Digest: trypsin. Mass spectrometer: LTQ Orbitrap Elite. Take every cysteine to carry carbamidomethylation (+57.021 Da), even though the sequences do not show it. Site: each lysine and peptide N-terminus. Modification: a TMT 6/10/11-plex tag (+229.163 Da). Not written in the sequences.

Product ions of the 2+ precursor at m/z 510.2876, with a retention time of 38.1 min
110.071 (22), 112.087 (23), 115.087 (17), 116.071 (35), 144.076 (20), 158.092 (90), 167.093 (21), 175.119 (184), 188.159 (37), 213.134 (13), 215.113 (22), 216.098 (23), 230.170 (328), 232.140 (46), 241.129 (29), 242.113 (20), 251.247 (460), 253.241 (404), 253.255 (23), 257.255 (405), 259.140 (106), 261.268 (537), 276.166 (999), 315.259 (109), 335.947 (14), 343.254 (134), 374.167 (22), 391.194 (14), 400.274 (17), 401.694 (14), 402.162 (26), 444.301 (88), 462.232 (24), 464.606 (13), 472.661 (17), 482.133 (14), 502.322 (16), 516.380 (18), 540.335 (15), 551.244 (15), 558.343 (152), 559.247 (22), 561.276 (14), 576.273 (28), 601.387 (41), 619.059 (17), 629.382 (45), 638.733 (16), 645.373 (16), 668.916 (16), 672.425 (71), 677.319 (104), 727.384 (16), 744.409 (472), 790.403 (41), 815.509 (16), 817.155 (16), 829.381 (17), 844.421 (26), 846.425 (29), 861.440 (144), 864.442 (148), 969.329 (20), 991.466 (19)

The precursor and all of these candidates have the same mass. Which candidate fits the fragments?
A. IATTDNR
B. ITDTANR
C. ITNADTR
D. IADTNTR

C
Matching the b and y ions to the spectrum gives 3 for A, 5 for B, 11 for C and 5 for D.

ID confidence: 0.99
What each peak is: 276.166 is y2, 744.409 is b5, 230.170 is cleaved tag, 175.119 is y1, 558.343 is b3, 343.254 is b1, 315.259 is a1, 259.140 is y2-NH3, 677.319 is y6, 158.092 is y1-NH3, 444.301 is b2, 629.382 is b4, 601.387 is a4, 576.273 is y5, 402.162 is int. TNAD, 462.232 is y4, 216.098 is int. TN, 112.087 is imm R-NH3, 559.247 is y5-NH3, 374.167 is y3-NH3, 727.384 is b5-NH3, 540.335 is b3-H2O, 391.194 is y3